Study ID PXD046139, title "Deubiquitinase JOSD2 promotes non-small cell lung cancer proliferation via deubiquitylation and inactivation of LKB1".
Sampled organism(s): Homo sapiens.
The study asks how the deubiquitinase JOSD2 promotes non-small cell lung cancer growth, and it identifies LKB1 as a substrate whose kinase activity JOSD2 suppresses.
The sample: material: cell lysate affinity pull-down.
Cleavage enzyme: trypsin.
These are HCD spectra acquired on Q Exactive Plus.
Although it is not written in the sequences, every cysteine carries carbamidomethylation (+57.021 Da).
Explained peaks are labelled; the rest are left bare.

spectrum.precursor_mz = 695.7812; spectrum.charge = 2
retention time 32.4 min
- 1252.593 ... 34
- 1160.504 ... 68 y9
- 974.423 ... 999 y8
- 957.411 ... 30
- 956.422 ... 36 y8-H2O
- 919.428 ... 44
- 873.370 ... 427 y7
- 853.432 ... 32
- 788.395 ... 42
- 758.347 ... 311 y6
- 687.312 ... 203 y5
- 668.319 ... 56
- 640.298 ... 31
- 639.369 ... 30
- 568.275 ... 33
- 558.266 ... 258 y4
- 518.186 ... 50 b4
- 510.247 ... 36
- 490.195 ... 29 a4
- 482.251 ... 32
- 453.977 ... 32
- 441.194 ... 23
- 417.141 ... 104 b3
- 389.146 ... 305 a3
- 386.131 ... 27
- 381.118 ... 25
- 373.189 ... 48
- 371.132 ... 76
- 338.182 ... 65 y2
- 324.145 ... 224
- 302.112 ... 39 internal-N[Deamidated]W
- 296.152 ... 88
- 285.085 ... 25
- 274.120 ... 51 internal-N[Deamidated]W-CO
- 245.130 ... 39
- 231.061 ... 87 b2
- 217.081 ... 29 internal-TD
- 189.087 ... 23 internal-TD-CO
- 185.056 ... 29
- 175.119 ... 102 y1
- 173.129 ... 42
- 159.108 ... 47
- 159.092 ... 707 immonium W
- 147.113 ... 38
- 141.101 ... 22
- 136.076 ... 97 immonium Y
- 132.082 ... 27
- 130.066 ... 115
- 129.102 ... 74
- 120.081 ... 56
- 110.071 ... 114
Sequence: DN[Deamidated]WTDAEGYYR, probability 0.98
Modified residues: deamidation on N2 | Precursor error: +0.4 ppm | Explained intensity: 72% | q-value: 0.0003 | Precursor neutral mass: 1389.548 Da | Order not fixed by the main ion series: D1-N2, G8-Y9